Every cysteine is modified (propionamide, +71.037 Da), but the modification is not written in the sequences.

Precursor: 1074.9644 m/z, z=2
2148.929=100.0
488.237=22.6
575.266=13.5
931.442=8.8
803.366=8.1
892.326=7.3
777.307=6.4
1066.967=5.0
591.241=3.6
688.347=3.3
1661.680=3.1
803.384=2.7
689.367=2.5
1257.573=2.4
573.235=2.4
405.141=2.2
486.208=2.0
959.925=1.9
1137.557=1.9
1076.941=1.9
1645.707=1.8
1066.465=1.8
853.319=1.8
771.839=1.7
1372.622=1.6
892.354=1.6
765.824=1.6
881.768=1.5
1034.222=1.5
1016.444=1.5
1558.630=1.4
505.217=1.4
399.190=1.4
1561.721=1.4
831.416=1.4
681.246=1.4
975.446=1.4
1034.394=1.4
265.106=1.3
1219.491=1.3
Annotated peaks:
- y4, 488.237
- y5, 575.266
- y6, 688.347
- y7, 803.384
- y9, 931.442
- y12, 1257.573
- y13, 1372.622
- y16, 1645.707
- y18²⁺, 959.925
- b3, 405.141
- b5, 591.241
- b7, 777.307
- b8, 892.326
- b16, 1661.680
- b4-H2O, 486.208
- b5-H2O, 573.235
- precursor-NH3²⁺, 1066.465
- precursor, 2148.929
Interpretation: ETCVSGEDPTQGADLSPDEK [0.99]
Modified residues: only the fixed ones; Molecular formula: C86H137N23O39S; Theoretical neutral mass: 2147.9165 Da; Share of listed intensity explained: 81%; Backbone bonds with an ion: 11 of 19; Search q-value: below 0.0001; From protein: A-kinase anchor protein 12 (AKAP12, Q02952); Location: 468-487; Order not fixed by the main ion series: E1-T2, G6-E7, P9-Q11, G12-A13, P17-K20

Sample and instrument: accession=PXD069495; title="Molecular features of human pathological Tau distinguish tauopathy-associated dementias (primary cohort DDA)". Species: Homo sapiens. Digestion of the proteins employed trypsin. Mass spectrometer used: timsTOF Pro.